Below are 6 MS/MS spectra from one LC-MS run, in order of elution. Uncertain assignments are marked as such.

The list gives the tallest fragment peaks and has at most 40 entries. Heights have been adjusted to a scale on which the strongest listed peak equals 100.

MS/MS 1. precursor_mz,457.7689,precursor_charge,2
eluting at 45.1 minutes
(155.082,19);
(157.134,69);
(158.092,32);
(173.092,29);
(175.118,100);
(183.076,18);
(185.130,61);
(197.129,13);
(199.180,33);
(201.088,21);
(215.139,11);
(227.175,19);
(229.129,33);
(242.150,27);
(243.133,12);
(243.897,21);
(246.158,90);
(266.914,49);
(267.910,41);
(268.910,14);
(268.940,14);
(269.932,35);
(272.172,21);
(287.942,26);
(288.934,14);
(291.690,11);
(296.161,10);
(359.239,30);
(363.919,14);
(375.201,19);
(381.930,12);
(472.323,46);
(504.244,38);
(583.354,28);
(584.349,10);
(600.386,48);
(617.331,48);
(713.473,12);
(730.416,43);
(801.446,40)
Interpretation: IALLEEAR
Confidence: 0.99
Peak identities:
* 175.12 = y(1)
* 246.16 = y(2)
* 375.20 = y(3)
* 504.24 = y(4)
* 617.33 = y(5)
* 730.42 = y(6)
* 801.45 = y(7)
* 185.13 = b(2)
* 158.09 = y(1)-NH3
* 229.13 = y(2)-NH3
* 157.13 = a(2)
* 173.09 = internal-EA-CO
* 183.08 = internal-EA-H2O
* 199.18 = internal-LL-CO
* 201.09 = internal-EA
* 215.14 = internal-LE-CO
* 227.18 = internal-LL
* 243.13 = internal-LE

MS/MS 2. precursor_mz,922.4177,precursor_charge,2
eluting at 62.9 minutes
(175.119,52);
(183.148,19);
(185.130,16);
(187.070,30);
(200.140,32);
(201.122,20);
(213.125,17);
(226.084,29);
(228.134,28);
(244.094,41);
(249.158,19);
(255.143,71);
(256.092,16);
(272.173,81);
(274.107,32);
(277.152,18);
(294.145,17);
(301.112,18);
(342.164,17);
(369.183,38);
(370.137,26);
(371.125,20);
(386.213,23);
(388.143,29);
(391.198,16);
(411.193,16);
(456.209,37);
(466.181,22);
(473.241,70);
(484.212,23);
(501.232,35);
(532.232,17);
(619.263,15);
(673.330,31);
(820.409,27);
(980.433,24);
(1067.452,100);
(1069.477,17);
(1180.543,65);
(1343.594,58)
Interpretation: SGENLYLSC(+57.02)FAESNPR
Confidence: 0.99
Peak identities:
* 175.12 = y(1)
* 272.17 = y(2)
* 386.21 = y(3)
* 473.24 = y(4)
* 673.33 = y(6)
* 820.41 = y(7)
* 980.43 = y(8)
* 1067.45 = y(9)
* 1180.54 = y(10)
* 1343.59 = y(11)
* 274.11 = b(3)
* 388.14 = b(4)
* 501.23 = b(5)
* 255.14 = y(2)-NH3
* 369.18 = y(3)-NH3
* 256.09 = b(3)-H2O
* 370.14 = b(4)-H2O
* 371.13 = b(4)-NH3
* 484.21 = b(5)-NH3
* 187.07 = internal-GE
* 200.14 = internal-NL-CO
* 201.12 = internal-LS
* 226.08 = internal-EN-H2O
* 228.13 = internal-NL
* 244.09 = internal-EN
* 391.20 = internal-NLY

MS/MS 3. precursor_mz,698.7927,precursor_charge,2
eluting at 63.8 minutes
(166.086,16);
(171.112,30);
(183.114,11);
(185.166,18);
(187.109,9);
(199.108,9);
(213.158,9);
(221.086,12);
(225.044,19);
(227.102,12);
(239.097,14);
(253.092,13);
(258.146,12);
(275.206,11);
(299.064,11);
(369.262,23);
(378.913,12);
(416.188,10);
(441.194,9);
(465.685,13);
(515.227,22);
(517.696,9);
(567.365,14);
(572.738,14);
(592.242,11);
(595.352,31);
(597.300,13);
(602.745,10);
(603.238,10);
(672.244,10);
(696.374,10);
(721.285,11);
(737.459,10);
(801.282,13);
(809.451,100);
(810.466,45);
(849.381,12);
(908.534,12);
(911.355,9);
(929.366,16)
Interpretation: unassigned

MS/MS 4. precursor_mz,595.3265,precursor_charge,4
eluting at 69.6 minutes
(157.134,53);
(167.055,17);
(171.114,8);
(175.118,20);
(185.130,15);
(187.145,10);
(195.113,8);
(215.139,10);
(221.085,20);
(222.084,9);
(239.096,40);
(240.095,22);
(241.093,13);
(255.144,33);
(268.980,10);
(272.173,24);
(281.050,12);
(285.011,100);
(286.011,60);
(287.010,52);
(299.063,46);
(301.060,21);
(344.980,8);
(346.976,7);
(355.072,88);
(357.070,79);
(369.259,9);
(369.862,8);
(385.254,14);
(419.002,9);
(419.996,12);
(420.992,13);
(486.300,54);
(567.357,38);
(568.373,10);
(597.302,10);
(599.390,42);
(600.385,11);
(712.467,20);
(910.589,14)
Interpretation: AIM(+15.99)EKLEM(+15.99)SKFQPTLLTLPR
Confidence: 0.90
Peak identities:
* 175.12 = y(1)
* 272.17 = y(2)
* 385.25 = y(3)
* 486.30 = y(4)
* 599.39 = y(5)
* 712.47 = y(6)
* 910.59 = y(8)
* 185.13 = b(2)
* 597.30 = b(10)²⁺
* 255.14 = y(2)-NH3
* 157.13 = a(2)

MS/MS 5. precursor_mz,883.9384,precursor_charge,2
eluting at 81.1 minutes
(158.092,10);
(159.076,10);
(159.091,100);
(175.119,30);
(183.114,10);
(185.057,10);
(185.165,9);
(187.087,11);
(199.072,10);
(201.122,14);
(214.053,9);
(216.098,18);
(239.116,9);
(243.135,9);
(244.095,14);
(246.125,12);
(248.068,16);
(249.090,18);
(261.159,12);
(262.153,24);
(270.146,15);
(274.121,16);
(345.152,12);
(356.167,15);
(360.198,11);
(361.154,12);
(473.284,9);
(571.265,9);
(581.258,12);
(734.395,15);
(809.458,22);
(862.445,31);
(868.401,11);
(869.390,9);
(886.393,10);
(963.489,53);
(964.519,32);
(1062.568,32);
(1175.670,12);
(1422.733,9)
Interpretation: TGWSC(+57.02)LVTGAGGFLGQR
Confidence: 0.99
Peak identities:
* 175.12 = y(1)
* 360.20 = y(3)
* 473.28 = y(4)
* 734.40 = y(7)
* 862.45 = y(9)
* 963.49 = y(10)
* 1062.57 = y(11)
* 1175.67 = y(12)
* 1422.73 = y(14)
* 159.08 = b(2)
* 345.15 = b(3)
* 158.09 = y(1)-NH3
* 183.11 = internal-VT-H2O
* 201.12 = internal-VT
* 246.13 = internal-C(+57.02)L-CO
* 248.07 = internal-SC(+57.02)
* 261.16 = internal-FL
* 274.12 = internal-C(+57.02)L
* 361.15 = internal-SC(+57.02)L
* 159.09 = immonium W

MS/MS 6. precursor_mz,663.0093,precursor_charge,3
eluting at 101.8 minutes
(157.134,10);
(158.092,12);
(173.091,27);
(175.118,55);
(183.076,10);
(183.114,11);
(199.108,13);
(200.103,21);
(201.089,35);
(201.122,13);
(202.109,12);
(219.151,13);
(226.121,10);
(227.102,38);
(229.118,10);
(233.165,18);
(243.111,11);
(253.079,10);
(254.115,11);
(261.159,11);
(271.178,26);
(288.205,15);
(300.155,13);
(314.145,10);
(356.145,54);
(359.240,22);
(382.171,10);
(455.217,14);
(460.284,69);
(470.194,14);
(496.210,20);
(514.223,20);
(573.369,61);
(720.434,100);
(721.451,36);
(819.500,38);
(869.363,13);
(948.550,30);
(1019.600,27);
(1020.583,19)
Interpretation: EAAQNPEEVAEVFLTALR
Confidence: 0.99
Peak identities:
* 175.12 = y(1)
* 288.21 = y(2)
* 359.24 = y(3)
* 460.28 = y(4)
* 573.37 = y(5)
* 720.43 = y(6)
* 819.50 = y(7)
* 948.55 = y(8)
* 1019.60 = y(9)
* 201.09 = b(2)
* 514.22 = b(5)
* 869.36 = b(8)
* 158.09 = y(1)-NH3
* 271.18 = y(2)-NH3
* 183.08 = b(2)-H2O
* 254.12 = b(3)-H2O
* 382.17 = b(4)-H2O
* 496.21 = b(5)-H2O
* 173.09 = a(2)
* 199.11 = internal-PE-CO
* 200.10 = internal-AQ
* 201.12 = internal-EV-CO
* 227.10 = internal-PE
* 229.12 = internal-EV
* 233.17 = internal-FL-CO
* 261.16 = internal-FL
* 300.16 = internal-EVA
* 314.15 = internal-AQN
* 356.15 = internal-PEE

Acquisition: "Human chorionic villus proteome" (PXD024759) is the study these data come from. Organism of origin: Homo sapiens. Conditions of this sample: material: chorionic villus. Proteins were subjected to digestion with trypsin. Mass spectrometer used: Q Exactive.